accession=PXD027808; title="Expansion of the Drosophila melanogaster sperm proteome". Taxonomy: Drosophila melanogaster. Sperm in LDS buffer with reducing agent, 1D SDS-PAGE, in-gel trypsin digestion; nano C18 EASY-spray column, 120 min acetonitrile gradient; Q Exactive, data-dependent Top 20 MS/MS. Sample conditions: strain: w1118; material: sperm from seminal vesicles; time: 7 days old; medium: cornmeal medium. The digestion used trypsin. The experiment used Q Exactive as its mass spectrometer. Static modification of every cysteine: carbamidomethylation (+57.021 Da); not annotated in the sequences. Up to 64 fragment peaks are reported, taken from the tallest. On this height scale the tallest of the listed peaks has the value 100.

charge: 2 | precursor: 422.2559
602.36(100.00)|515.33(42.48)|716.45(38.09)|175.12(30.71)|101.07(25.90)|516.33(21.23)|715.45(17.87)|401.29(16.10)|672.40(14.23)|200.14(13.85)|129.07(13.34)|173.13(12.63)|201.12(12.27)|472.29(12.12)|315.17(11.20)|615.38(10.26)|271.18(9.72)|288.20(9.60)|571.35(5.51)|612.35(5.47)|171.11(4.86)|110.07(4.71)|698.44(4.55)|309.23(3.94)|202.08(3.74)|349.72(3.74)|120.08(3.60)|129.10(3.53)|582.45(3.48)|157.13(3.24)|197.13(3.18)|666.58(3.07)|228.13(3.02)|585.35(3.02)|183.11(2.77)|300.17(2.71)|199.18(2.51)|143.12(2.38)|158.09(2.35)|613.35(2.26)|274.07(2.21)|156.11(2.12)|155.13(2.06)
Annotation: 175.12 is y(1) +R, 288.20 is y(2) +I, 401.29 is y(3) +I, 515.33 is y(4) +N, 602.36 is y(5) +S, 715.45 is y(6) +L, 129.07 is b(2) +GA, 158.09 is y(1)-17, 271.18 is y(2)-17, 101.07 is a(2), 173.13 is int LS-28, 183.11 is int LS-18, 200.14 is int NI-28, 201.12 is int LS, 202.08 is int SN, 228.13 is int NI, 315.17 is int LSN
Putative IDs:
1. GALSNIIR	99%
Theoretical neutral mass: 842.4974 Da
Precursor mass error: -0.2 ppm
Matched intensity: 66%
Bond coverage: 6 of 7
Protein: ADP/ATP translocase (Ant2, O62526)
Location: 282-289
Protein's organism: Drosophila melanogaster
Precursor neutral mass: 842.497 Da